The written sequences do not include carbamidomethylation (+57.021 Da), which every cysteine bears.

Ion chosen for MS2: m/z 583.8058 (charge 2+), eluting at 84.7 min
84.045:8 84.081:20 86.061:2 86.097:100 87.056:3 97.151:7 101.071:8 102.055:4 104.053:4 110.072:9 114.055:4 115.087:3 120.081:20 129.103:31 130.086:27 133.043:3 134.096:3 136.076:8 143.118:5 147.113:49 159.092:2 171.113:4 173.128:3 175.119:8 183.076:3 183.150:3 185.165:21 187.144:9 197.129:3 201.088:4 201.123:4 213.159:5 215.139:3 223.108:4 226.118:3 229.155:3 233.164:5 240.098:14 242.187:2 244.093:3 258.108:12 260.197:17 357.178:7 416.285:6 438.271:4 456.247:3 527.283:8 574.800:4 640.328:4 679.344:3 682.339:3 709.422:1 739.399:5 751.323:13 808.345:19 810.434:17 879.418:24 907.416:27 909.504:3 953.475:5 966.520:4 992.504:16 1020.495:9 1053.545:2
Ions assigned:
ion	m/z
imm. Q-NH3	84.045
imm. K-NH3	84.081
imm. L/I	86.097
imm. N	87.056
a1	101.071
imm. H	110.072
y1-H2O	129.103
y1-NH3	130.086
y1	147.113
b2	244.093
b3	357.178
p-H2O 2+	574.800
y6	810.434
a8	992.504
b8	1020.495
Proposed peptide: QDLHQQNRK
Reliability: 60%
Observed mass: 1165.597 Da

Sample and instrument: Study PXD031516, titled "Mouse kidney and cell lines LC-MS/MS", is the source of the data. The biological source of the sample is Mus musculus. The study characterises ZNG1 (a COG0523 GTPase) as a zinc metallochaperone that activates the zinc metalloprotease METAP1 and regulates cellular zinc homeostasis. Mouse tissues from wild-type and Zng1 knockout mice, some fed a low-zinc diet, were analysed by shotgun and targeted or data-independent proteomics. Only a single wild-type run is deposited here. Sample conditions: genotype: wild type. Proteins were digested with trypsin. The data were collected using HCD fragmentation.